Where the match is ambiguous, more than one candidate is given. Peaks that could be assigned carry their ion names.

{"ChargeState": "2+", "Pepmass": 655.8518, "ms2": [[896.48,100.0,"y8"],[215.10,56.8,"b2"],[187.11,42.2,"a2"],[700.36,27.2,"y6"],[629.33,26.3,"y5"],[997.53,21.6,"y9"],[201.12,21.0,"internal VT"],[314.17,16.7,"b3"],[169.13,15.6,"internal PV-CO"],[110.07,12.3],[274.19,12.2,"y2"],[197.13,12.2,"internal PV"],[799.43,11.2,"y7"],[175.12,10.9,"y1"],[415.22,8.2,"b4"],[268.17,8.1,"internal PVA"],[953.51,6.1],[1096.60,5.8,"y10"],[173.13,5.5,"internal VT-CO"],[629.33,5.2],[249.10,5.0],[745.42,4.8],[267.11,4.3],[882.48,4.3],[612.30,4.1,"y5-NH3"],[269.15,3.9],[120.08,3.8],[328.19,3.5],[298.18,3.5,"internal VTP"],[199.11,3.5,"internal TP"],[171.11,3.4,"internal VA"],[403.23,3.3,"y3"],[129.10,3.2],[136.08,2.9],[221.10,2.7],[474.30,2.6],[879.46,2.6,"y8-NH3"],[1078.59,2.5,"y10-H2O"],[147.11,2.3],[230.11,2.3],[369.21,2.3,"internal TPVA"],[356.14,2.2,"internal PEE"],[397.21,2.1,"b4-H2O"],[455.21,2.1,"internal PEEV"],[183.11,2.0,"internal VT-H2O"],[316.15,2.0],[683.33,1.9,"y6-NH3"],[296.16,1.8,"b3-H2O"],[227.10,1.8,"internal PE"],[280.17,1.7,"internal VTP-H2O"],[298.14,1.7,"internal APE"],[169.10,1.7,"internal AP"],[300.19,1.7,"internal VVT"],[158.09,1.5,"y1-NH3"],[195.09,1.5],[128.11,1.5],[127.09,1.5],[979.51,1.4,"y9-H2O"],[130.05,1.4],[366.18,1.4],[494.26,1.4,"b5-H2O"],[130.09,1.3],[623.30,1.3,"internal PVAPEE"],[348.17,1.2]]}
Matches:
1. DVVTPVAPEEVR [high]
Formula: C57H95N15O20
Calculated monoisotopic mass: 1309.6878 Da
Matched intensity: 85%
Precursor neutral mass: 1309.689 Da

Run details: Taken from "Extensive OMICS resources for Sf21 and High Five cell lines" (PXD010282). The study's record names Spodoptera frugiperda and Trichoplusia ni. Conditions of this sample: strain: Sf21; material: cells; extract: tryptic peptides, high pH reversed-phase prefractionated; method: MaxQuant Andromeda peak list, HCD FTMS. Proteolysis: trypsin. Multiply charged fragments may be listed at their singly charged m/z, since the data were charge-deconvoluted.